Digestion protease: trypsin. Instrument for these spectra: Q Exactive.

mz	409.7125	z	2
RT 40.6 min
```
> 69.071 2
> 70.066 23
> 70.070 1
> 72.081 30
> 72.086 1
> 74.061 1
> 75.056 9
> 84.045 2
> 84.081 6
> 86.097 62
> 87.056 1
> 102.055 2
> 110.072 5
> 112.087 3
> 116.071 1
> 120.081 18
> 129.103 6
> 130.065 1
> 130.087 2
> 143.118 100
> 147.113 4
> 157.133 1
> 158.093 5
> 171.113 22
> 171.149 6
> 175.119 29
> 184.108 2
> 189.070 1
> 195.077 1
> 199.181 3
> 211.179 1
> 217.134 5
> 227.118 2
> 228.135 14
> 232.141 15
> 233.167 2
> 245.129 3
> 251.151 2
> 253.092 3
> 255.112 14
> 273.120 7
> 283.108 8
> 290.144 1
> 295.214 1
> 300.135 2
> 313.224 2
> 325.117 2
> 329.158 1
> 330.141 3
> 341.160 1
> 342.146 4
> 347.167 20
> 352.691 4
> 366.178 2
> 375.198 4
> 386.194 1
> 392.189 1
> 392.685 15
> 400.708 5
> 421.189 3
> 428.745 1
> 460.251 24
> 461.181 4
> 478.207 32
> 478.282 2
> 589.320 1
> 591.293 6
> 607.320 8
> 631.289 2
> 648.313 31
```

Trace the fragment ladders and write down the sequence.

Neutral mass 817.410 Da (precursor m/z 409.7125, 2+).

The y series is read from the C-terminus and starts from water plus a proton (19.018):
y1 175.119: +156.101 = R
y2 290.144: +115.025 = D
y3 421.189: +131.045 = M
y4 478.207: +57.018 = G
y5 591.293: +113.086 = L/I
y6 648.313: +57.020 = G
Mass difference, last y ion to MH+: 170.10 = perhaps A + V, or G + L/I (order unknown)

From the N-terminus, the b series, with one proton (1.007) as its origin:
b2 171.113: +170.106 = perhaps A + V, or G + L/I (order unknown)
b3 228.135: +57.022 = G

The steps fix <gap 170.106>GLGMDR, where a mass stands for residues that they leave open. L stands for leucine or isoleucine, which have the same mass.

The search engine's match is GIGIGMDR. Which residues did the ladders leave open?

170.106 Da is GI, whose residues add up to 170.106.
Calculated mass 817.412 Da; observed 817.410 Da.

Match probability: 99%
Annotation: 175.119 is y1+ | 290.144 is y2+ | 421.189 is y3+ | 478.207 is y4+ | 591.293 is y5+ | 648.313 is y6+ | 171.113 is b2+ | 228.135 is b3+ | 158.093 is y1-NH3+ | 273.120 is y2-NH3+ | 461.181 is y4-NH3+ | 631.289 is y6-NH3+ | 143.118 is a2+ | 400.708 is parent-H2O++ | 189.070 is internal GM | 86.097 is imm L/I | 112.087 is imm R-NH3